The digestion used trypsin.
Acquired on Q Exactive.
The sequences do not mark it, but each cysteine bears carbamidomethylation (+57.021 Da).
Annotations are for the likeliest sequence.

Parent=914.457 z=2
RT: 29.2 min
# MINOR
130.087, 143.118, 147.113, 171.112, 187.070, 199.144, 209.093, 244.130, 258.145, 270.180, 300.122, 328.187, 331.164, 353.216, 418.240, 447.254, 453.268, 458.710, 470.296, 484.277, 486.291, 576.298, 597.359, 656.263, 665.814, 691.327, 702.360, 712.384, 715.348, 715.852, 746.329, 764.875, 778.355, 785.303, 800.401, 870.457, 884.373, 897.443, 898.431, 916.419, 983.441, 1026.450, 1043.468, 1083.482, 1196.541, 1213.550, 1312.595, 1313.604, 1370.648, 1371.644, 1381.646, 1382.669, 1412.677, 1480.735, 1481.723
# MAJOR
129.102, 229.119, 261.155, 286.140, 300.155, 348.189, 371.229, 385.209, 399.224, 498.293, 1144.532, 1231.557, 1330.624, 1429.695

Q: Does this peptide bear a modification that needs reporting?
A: Negative.

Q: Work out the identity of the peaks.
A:
  147.113 y1+
  261.155 y2+
  348.189 y3+
  447.254 y4+
  576.298 y5+
  691.327 y6+
  778.355 y7+
  1043.468 y9+
  1144.532 y10+
  1231.557 y11+
  1330.624 y12+
  665.814 y12++
  1429.695 y13+
  715.348 y13++
  764.875 y14++
  800.401 y15++
  229.119 b2+
  300.155 b3+
  399.224 b4+
  498.293 b5+
  597.359 b6+
  1381.646 b13+
  1480.735 b14+
  129.102 y1-H2O+
  130.087 y1-NH3+
  244.130 y2-NH3+
  331.164 y3-NH3+
  1026.450 y9-NH3+
  1213.550 y11-H2O+
  1312.595 y12-H2O+
  1313.604 y12-NH3+
  1412.677 y13-NH3+
  371.229 a4+
  470.296 a5+
  143.118 internal AV-CO
  171.112 internal AV
  187.070 internal DA
  199.144 internal VV
  270.180 internal AVV
  286.140 internal DAV
  385.209 internal DAVV
  715.852 y13++ M+1

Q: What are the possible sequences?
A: IDAVVVSTQHSDEVSNK, probability 99%

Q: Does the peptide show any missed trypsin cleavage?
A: No, none.